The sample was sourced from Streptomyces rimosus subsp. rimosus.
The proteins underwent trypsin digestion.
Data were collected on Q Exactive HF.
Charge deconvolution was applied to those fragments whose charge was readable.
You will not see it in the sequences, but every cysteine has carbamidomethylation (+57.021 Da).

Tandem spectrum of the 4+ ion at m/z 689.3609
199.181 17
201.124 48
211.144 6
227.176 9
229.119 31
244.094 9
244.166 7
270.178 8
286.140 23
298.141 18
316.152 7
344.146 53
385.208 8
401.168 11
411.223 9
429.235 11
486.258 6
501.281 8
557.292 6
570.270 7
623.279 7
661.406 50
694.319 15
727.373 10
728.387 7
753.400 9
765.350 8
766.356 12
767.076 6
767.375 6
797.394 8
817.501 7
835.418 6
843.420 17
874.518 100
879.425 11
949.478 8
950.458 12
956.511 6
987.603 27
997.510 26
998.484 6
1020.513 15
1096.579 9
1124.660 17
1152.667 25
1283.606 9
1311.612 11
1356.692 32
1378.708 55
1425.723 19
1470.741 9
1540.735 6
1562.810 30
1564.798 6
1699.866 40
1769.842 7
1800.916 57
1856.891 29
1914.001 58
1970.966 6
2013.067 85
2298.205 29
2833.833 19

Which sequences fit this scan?
LDDIDGIVLTHGHEDHIGGVPYLLR
Conf.: confident

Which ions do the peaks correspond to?
y8 = 874.518, y18 = 2013.067, y17 = 1914.001, y16 = 1800.916, b3 = 344.146, y5 = 661.406, a2 = 201.124, y15 = 1699.866, b2 = 229.119, y14 = 1562.810, y21 = 2298.205, y9 = 987.603, IDG internal = 286.140, y10 = 1124.660, LL-CO internal = 199.181, DIDG internal = 401.168, LL internal = 227.176, y13(2+) = 753.400, DGIV internal = 385.208, y7 = 817.501, a3 = 316.152

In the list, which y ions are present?
y5, y7, y8, y9, y10, y13, y14, y15, y16, y17, y18 and y21.

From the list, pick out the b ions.
b2 and b3.

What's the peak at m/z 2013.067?
The ion y18 accounts for m/z 2013.067: the last 18 residues (VLTHGHEDHIGGVPYLLR), charge 1+.